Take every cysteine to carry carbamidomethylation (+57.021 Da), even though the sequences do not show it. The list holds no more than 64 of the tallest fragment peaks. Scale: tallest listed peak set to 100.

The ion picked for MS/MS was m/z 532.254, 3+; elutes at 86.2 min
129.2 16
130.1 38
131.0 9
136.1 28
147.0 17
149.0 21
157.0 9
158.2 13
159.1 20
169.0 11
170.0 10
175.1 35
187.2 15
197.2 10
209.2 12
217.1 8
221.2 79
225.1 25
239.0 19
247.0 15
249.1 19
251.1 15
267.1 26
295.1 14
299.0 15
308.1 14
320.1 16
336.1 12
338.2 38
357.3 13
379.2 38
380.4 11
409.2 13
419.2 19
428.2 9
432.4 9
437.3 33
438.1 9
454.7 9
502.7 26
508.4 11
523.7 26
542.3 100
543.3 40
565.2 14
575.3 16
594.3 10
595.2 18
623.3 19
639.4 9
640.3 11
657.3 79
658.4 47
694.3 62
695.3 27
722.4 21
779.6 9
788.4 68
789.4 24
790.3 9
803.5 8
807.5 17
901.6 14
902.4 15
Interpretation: EHAVWALMDYGFR - confident, 99%
PTMs: none
Elemental formula: C74H103N19O19S
Calculated monoisotopic mass: 1593.7398 Da
Bond coverage: 10 of 12
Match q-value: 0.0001
Source protein: 3-isopropylmalate dehydratase small subunit (leuD, A0QUZ0)
Location: 78-90
Measured neutral mass: 1593.740 Da
Order not fixed by the main ion series: E1-H2, G11-F12
Identified fragments:
542.3 → y4
657.3 → y5
788.4 → y6
694.3 → b6
543.3 → y4 13C
379.2 → y3
338.2 → b3
175.1 → y1
437.3 → b4
136.1 → imm. Y
695.3 → b6 13C
267.1 → b2
159.1 → imm. W
623.3 → b5
419.2 → b4-H2O
249.1 → b2-H2O
320.1 → b3-H2O
409.2 → a4
640.3 → y5-NH3
438.1 → b4 13C

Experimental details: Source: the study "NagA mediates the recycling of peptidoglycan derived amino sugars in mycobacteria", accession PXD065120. The sample comes from Mycolicibacterium smegmatis. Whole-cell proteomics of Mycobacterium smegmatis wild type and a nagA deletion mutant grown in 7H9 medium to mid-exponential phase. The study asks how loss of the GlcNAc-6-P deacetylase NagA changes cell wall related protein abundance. Conditions of this sample: material: whole cells; medium: Middlebrook 7H9; time: mid-exponential phase (OD600 0.8); genotype: nagA deletion mutant. The protease here was trypsin. The mass spectrometer was Orbitrap Fusion. Fragment tolerance: 0.5 m/z.